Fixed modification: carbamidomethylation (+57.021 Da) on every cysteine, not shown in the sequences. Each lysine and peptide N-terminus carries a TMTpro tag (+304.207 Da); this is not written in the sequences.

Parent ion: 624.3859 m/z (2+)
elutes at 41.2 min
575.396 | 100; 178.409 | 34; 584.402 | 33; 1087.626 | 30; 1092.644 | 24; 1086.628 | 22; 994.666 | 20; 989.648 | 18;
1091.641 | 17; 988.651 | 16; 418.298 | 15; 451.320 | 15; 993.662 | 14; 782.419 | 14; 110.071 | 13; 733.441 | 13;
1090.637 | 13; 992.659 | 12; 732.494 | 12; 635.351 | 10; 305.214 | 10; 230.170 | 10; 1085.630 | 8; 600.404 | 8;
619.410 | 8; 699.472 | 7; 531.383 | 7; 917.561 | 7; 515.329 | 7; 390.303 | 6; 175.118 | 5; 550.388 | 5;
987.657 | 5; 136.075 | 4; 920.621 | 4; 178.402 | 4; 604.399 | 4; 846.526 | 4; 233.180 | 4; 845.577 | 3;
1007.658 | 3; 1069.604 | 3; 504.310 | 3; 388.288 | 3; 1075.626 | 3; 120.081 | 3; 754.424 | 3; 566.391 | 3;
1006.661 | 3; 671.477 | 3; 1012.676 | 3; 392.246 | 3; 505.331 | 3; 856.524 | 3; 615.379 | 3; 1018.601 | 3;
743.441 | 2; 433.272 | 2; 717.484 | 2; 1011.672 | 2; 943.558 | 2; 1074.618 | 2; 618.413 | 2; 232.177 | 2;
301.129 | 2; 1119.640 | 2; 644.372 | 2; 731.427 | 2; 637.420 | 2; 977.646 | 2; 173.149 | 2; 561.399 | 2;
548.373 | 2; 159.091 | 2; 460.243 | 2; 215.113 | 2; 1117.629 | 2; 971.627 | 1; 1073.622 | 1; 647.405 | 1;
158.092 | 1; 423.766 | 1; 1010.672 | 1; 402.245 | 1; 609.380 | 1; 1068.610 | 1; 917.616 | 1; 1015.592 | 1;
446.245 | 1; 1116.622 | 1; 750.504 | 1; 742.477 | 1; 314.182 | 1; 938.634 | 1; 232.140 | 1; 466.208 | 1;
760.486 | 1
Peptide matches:
- SLVELAVGR | probable, 90%
PTMs: only the fixed ones | Theoretical neutral mass: 1246.7570 Da | Mass error: +0.2 ppm | Share of listed intensity explained: 10% | Taxon: Homo sapiens | Termini: one end was not made by the enzyme | Order not shown by the fragments: none
Peak assignments: {"158.09": "y1-NH3+", "175.12": "y1+", "215.11": "y2-NH3+", "232.14": "y2+", "305.21": "whole tag", "314.18": "y3-NH3+", "392.25": "b1+", "402.25": "y4+", "505.33": "b2+", "515.33": "y5+", "604.40": "b3+", "615.38": "precursor-H2O++", "644.37": "y6+", "733.44": "b4+", "743.44": "y7+", "846.53": "b5+", "856.52": "y8+", "917.56": "b6+"}

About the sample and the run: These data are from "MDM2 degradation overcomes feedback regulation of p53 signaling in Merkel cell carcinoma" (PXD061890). Origin (species): Homo sapiens. Cleavage enzyme: trypsin. Run on Orbitrap Fusion Lumos, fragmented with HCD.